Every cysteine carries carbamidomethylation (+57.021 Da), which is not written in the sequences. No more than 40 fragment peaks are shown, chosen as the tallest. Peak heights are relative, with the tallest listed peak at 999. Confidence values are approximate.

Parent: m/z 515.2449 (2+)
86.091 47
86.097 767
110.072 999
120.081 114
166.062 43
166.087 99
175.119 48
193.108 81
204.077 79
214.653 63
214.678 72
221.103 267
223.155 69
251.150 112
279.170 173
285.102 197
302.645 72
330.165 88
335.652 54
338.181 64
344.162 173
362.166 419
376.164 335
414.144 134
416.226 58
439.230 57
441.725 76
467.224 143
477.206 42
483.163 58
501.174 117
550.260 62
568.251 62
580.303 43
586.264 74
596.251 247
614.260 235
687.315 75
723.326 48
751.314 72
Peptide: M(ox)HESLHLF
ID confidence: confident, 98%
Runners-up: none
PTMs: oxidation on M1 | Calculated mass: 1028.4750 Da | Explained intensity: 76% | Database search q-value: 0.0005 | Precursor neutral mass: 1028.475 Da | Specificity: one end was not made by the enzyme
What each peak is: 86.097 -> imm. L/I; 110.072 -> imm. H; 120.081 -> imm. F; 166.087 -> y1; 221.103 -> b2-CH4SO; 223.155 -> int LH-CO; 251.150 -> int LH; 279.170 -> y2; 285.102 -> b2; 330.165 -> int ESL; 338.181 -> int SLH; 376.164 -> b6++; 414.144 -> b3; 416.226 -> y3; 441.725 -> y7++; 467.224 -> int HESL; 483.163 -> b4-H2O; 501.174 -> b4; 550.260 -> b5-CH4SO; 586.264 -> a5; 596.251 -> b5-H2O; 614.260 -> b5; 723.326 -> a6; 751.314 -> b6

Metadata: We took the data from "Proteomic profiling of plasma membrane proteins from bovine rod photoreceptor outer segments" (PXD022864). The study covers Bos taurus and Mus musculus. enzyme=trypsin. Instrument = Q Exactive HF; fragmentation = HCD.